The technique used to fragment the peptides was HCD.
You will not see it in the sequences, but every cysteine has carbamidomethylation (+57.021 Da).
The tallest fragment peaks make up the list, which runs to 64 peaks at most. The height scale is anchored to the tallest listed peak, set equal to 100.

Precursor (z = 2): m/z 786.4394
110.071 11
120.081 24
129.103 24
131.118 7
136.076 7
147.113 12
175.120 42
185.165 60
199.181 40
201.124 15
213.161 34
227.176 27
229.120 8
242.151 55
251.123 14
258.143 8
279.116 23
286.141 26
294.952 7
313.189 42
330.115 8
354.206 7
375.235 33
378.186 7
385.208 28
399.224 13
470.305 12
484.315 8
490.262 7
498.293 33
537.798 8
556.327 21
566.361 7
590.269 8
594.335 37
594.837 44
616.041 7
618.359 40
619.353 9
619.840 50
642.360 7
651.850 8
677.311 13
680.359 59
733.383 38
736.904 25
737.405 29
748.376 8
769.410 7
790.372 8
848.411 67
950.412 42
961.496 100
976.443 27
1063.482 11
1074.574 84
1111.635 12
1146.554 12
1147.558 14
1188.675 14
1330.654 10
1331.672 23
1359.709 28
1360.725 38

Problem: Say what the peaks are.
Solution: y1 = 175.12, a2 = 185.17, int LL-CO = 199.18, int TV = 201.12, b2 = 213.16, int LL = 227.18, int DL = 229.12, int LGD = 286.14, y3 = 375.24, b4 = 385.21, int LGDL = 399.22, y4 = 490.26, b5 = 498.29, y9++ = 537.80, y10++ = 594.34, y10++ isotope = 594.84, y5 = 618.36, y11++ = 651.85, y12++ = 680.36, y6 = 733.38, y13++ = 736.90, y13++ isotope = 737.41, y7 = 848.41, y8 = 961.50, y9 = 1074.57, y12 = 1359.71

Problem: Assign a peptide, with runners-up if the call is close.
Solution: VLGDLLIDDKDTVR
Probability correct: 0.99

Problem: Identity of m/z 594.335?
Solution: m/z 594.335 corresponds to y10++, i.e. the last 10 residues (LLIDDKDTVR), charge 2+.